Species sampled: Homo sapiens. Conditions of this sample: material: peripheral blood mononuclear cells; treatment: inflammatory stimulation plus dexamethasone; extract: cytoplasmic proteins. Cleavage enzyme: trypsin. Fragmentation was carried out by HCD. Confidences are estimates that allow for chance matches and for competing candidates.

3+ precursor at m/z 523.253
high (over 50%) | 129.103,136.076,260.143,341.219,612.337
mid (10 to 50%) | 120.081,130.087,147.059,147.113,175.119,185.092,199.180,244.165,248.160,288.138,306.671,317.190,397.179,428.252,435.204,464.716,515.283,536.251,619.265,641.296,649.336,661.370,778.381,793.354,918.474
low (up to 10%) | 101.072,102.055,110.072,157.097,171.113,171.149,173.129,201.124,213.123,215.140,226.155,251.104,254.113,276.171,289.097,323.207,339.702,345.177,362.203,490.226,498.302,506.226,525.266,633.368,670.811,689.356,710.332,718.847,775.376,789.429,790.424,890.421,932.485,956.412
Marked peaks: imm F 120.081 | y1-H2O+ 129.103 | y1-NH3+ 130.087 | imm Y 136.076 | a1+ 147.059 | y1+ 147.113 | PS-CO internal 157.097 | y3++ 171.113 | PS internal 185.092 | y2-H2O+ 226.155 | y2+ 244.165 | a2+ 260.143 | FK internal 276.171 | b2+ 288.138 | y6++ 306.671 | y3-H2O+ 323.207 | y3+ 341.219 | b6++ 397.179 | y4+ 428.252 | b3+ 435.204 | FKDD internal 506.226 | y5+ 515.283 | y6+ 612.337 | b6+ 793.354 | y8+ 890.421 | b7+ 956.412
Candidates, best first:
* (carb)-MLFKDDYPSSPPK | secure, 99%
Modified residues: carbamylation on the N-terminus; Calculated mass: 1566.7388 Da; Bonds covered: 10 of 12; Protein: SUMO-conjugating enzyme UBC9 (UBE2I, P63279); Location: 62-74; Neutral mass: 1566.737 Da; Order not fixed by the main ion series: M1-L2, K4-D5